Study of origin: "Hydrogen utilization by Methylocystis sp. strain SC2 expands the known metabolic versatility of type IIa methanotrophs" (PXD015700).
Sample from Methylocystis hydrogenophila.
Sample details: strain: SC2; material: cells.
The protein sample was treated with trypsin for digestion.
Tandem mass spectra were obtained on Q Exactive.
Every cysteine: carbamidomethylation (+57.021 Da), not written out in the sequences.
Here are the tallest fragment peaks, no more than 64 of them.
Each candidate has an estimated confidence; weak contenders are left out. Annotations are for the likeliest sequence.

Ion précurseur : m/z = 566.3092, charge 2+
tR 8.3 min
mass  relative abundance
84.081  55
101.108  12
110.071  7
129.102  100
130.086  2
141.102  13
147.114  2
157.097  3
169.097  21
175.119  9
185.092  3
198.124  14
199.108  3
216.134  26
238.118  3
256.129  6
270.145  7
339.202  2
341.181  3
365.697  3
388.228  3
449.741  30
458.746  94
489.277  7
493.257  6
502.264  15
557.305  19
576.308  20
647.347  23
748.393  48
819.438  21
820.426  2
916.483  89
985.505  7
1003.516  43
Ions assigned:
m/z 175.119: y1
m/z 388.228: y4
m/z 489.277: y5
m/z 576.308: y6
m/z 647.347: y7
m/z 748.393: y8
m/z 819.438: y9
m/z 916.483: y10
m/z 458.746: y10(2+)
m/z 1003.516: y11
m/z 502.264: y11(2+)
m/z 216.134: b2
m/z 365.697: y8-H2O(2+)
m/z 449.741: y10-H2O(2+)
m/z 985.505: y11-H2O
m/z 493.257: y11-H2O(2+)
m/z 198.124: b2-H2O
m/z 199.108: b2-NH3
m/z 270.145: b6-NH3(2+)
m/z 101.108: a1
m/z 557.305: p-H2O(2+)
m/z 141.102: PA-CO internal
m/z 157.097: SP-CO internal
m/z 169.097: PA internal
m/z 185.092: SP internal
m/z 238.118: SPA-H2O internal
m/z 256.129: SPA internal
m/z 341.181: PATA internal
m/z 84.081: immonium K-NH3
Match: KSPATASTAAAR 99%
Formula: C46H82N16O17
Error: -0.5 ppm
Bonds covered: 9 of 11
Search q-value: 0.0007
From protein: CarD family transcriptional regulator (F7D13_16135, A0ABX6EKW8)
Residues: 31-42
Residues whose order the peaks leave open: none